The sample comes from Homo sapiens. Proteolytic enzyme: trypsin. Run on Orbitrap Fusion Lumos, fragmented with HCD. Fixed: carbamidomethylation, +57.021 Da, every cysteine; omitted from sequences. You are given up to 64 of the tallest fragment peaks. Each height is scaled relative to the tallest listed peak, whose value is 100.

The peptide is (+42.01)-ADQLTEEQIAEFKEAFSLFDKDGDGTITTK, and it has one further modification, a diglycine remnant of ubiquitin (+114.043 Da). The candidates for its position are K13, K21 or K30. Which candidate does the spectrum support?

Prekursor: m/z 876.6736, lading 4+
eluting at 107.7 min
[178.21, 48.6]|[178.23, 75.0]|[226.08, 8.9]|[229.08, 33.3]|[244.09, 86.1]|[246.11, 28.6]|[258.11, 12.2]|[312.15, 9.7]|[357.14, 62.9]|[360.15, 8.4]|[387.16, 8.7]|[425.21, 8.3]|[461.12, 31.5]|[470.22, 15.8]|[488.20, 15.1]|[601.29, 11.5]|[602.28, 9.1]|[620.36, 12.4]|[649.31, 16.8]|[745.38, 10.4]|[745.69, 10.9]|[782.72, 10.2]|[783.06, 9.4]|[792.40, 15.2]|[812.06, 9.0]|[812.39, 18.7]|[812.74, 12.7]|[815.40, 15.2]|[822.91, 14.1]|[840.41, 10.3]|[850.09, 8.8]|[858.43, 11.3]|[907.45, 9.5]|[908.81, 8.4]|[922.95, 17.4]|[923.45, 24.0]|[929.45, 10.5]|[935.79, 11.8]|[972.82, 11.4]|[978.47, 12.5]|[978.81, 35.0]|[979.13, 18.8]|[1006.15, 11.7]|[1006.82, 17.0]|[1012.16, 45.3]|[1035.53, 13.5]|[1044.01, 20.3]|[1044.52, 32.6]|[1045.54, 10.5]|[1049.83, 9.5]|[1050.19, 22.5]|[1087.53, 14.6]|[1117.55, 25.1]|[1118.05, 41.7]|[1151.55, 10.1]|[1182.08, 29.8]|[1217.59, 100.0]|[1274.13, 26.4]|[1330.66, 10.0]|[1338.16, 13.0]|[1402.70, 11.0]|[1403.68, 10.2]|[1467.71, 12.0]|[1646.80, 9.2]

The residue carrying it is K13: (+42.01)-ADQLTEEQIAEFK(+114.04)EAFSLFDKDGDGTITTK. The modification must be on K13, not on K21, to fit y12(2+) at 649.31, y15(2+) at 822.91 and y17(2+) at 922.95. K13 fits y12(2+) at 649.31, y8 at 792.40 and y17(2+) at 922.95; the alternative, K30, fails to.

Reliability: high
Peaks accounted for: 620.36 y6 | 792.40 y8 | 907.45 y9 | 1035.53 y10 | 649.31 y12(2+) | 822.91 y15(2+) | 858.43 y16(2+) | 922.95 y17(2+) | 1044.01 y18(2+) | 1117.55 y19(2+) | 1182.08 y20(2+) | 1217.59 y21(2+) | 812.06 y21(3+) | 1274.13 y22(2+) | 1338.16 y23(2+) | 978.47 y25(3+) | 1012.16 y26(3+) | 229.08 b2 | 357.14 b3 | 470.22 b4 | 244.09 int. DQ | 258.11 int. EQ | 812.39 y21(3+) 13C | 923.45 y17(2+) 13C | 1044.52 y18(2+) 13C | 1118.05 y19(2+) 13C